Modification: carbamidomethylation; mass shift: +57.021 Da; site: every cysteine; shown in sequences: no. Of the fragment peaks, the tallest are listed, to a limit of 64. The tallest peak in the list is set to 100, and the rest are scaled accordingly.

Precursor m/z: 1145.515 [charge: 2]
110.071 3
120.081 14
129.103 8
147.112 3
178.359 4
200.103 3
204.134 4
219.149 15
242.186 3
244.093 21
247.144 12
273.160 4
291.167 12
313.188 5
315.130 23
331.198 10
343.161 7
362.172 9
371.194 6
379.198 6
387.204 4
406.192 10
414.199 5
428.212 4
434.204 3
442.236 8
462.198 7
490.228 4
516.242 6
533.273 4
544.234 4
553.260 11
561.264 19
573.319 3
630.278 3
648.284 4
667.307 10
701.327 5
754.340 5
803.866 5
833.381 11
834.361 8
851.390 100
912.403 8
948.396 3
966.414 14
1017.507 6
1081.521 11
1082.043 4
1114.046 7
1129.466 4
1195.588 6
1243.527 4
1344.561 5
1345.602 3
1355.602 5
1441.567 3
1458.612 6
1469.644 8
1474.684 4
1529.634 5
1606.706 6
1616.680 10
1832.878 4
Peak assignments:
* 120.08 = Imm-F
* 129.10 = y1-H2O+
* 147.11 = y1+
* 200.10 = QA internal
* 204.13 = y2+
* 219.15 = a2+
* 244.09 = DQ internal
* 247.14 = b2+
* 273.16 = y3-H2O+
* 291.17 = y3+
* 313.19 = QAI internal
* 315.13 = DQA internal
* 343.16 = VDQ internal
* 362.17 = b3+
* 406.19 = y4+
* 414.20 = VDQA internal
* 428.21 = DQAI internal
* 490.23 = b4+
* 533.27 = a5+
* 544.23 = b5-NH3+
* 553.26 = y5+
* 561.26 = b5+
* 667.31 = y6+
* 754.34 = y7+
* 833.38 = y8-H2O+
* 834.36 = y8-NH3+
* 851.39 = y8+
* 948.40 = y9-H2O+
* 966.41 = y9+
* 1129.47 = y10+
* 1243.53 = y11+
* 1344.56 = y12+
* 1441.57 = y13-NH3+
* 1458.61 = y13+
* 1529.63 = y14+
* 1606.71 = b15-NH3+
* 1616.68 = y15+
Proposed peptides:
#1 FVDQAISANTNYDPSNFDSGK: 0.99
Elemental formula: C99H144N26O37; Calculated mass: 2289.0186 Da; Share of listed intensity explained: 73%; Bond coverage: 19 of 20; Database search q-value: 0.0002; Protein: Ribonucleoside-diphosphate reductase (VC_1256, Q9KSK0); Location: 688-708; Organism: Vibrio cholerae; Precursor neutral mass: 2289.015 Da; Order not fixed by the main ion series: F1-V2

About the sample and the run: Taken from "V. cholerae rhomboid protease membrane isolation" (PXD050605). The sample was prepared from Vibrio cholerae O1 biovar El Tor str. N16961. The proteins were cleaved with trypsin. Data were collected on Orbitrap Fusion Lumos.